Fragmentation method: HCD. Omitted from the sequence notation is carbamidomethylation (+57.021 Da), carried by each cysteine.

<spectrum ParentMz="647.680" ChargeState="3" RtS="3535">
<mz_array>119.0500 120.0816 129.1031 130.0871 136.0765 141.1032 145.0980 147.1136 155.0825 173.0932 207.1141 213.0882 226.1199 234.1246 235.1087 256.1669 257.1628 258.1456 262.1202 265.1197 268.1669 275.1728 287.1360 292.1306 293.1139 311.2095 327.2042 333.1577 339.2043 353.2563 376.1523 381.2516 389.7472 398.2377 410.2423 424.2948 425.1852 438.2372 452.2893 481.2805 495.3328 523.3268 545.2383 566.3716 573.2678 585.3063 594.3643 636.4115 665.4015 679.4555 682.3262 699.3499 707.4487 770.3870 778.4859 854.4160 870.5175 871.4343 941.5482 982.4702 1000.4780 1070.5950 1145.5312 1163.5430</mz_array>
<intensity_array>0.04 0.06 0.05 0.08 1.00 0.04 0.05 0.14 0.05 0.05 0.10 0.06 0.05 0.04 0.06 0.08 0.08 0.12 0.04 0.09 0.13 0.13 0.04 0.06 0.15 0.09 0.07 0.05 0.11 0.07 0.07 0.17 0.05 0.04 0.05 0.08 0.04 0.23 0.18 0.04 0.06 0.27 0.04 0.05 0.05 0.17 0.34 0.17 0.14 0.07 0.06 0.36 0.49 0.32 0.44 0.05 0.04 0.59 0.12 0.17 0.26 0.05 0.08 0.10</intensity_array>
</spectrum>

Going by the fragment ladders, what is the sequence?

The precursor at m/z 647.680 with charge 3+ has a neutral mass of 1940.018 Da.

For the y series, read from the C-terminus and start from water plus a proton (19.018):
y1 147.1136: +128.0958 = K
y2 275.1728: +128.0592 = Q
y3 438.2372: +163.0644 = Y
y4 585.3063: +147.0691 = F
y5 699.3499: +114.0436 = N
y6 770.3870: +71.0371 = A
y7 871.4343: +101.0473 = T
y8 1000.4780: +129.0437 = E
y9 1163.5430: +163.0650 = Y
Last y -> MH+ (whole peptide): 777.48 = a gap, left open

b fragments, read from the N-terminus, starting with one proton (1.007):
b? 226.1199: +225.1126 = a gap that may be P + Q (this step gives no order)
b? 339.2043: +113.0844 = L/I
b? 452.2893: +113.0850 = L/I
b? 523.3268: +71.0375 = A
b? 594.3643: +71.0375 = A
b? 707.4487: +113.0844 = L/I
b? 778.4859: +71.0372 = A
b? 941.5482: +163.0623 = Y
b? 1070.5950: +129.0468 = E

Together the steps give {225.1126}LLAALAYETANFYQK, with each open stretch written as its mass. Mass does not tell L from I, so L stands for either.

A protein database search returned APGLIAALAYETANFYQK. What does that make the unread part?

Gap 225.1126 -> APG (225.111)
Whole peptide: calculated 1940.004 Da, measured 1940.018.

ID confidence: 0.99
Peak annotations: 147.1136 [y1] | 275.1728 [y2] | 438.2372 [y3] | 585.3063 [y4] | 699.3499 [y5] | 770.3870 [y6] | 871.4343 [y7] | 1000.4780 [y8] | 1163.5430 [y9] | 226.1199 [b3] | 339.2043 [b4] | 452.2893 [b5] | 523.3268 [b6] | 594.3643 [b7] | 707.4487 [b8] | 778.4859 [b9] | 941.5482 [b10] | 1070.5950 [b11] | 129.1031 [y1-H2O] | 130.0871 [y1-NH3] | 257.1628 [y2-H2O] | 258.1456 [y2-NH3] | 682.3262 [y5-NH3] | 854.4160 [y7-NH3] | 982.4702 [y8-H2O] | 1145.5312 [y9-H2O] | 573.2678 [y9-H2O^2] | 141.1032 [a2] | 311.2095 [a4] | 424.2948 [a5] | 495.3328 [a6] | 566.3716 [a7] | 679.4555 [a8] | 145.0980 [int. TA-CO] | 155.0825 [int. PG] | 173.0932 [int. TA] | 207.1141 [int. AY-CO] | 234.1246 [int. NF-CO] | 235.1087 [int. AY] | 256.1669 [int. IAA] | 262.1202 [int. NF] | 265.1197 [int. YE-CO] | 268.1669 [int. PGL] | 287.1360 [int. TAN] | 292.1306 [int. YQ] | 293.1139 [int. YE] | 327.2042 [int. AALA] | 333.1577 [int. ANF] | 381.2516 [int. PGLI] | 425.1852 [int. NFY] | 120.0816 [imm(F)] | 136.0765 [imm(Y)]